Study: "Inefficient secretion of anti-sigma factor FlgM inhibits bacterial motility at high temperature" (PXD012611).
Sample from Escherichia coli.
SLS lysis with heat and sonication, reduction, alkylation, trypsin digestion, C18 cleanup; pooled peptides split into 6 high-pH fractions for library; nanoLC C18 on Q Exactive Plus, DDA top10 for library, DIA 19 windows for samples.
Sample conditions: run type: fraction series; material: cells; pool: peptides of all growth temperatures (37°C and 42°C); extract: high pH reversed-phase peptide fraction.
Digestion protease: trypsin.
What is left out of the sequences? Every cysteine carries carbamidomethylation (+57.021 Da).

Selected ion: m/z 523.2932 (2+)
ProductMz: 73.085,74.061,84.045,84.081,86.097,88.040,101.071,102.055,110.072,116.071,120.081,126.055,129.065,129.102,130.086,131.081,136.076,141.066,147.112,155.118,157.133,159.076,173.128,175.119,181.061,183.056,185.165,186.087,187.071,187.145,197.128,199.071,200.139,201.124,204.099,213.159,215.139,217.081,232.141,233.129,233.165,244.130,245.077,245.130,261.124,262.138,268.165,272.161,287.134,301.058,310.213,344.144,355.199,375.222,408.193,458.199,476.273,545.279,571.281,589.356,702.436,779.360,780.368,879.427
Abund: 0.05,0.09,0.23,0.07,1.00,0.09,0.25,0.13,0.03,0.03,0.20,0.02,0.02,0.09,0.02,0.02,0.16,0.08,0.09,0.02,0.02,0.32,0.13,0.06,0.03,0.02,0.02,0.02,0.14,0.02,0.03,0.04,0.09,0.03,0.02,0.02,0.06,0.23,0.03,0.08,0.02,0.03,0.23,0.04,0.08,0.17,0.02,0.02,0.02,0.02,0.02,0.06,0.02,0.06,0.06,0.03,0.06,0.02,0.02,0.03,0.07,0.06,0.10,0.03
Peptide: DEVILTLN[Deamidated]K, probability 0.99
Precursor mass error: +1.5 ppm | Intensity explained: 51% | Bonds covered: 7 of 8 | Source protein: DNA-directed RNA polymerase subunit alpha (rpoA, P0A7Z6) | Protein positions: 96-104 | Order taken from the database: D1-E2
Assignments:
immonium T	74.061
immonium E-H2O	84.045
immonium K-NH3	84.081
immonium L/I	86.097
a_1	88.040
immonium E	102.055
y_1-H2O	129.102
y_1-NH3	130.086
y_1	147.112
a_2	217.081
y_2-H2O	244.130
b_2	245.077
y_2	262.138
b_3	344.144
y_3	375.222
y_4	476.273
y_5	589.356
y_6	702.436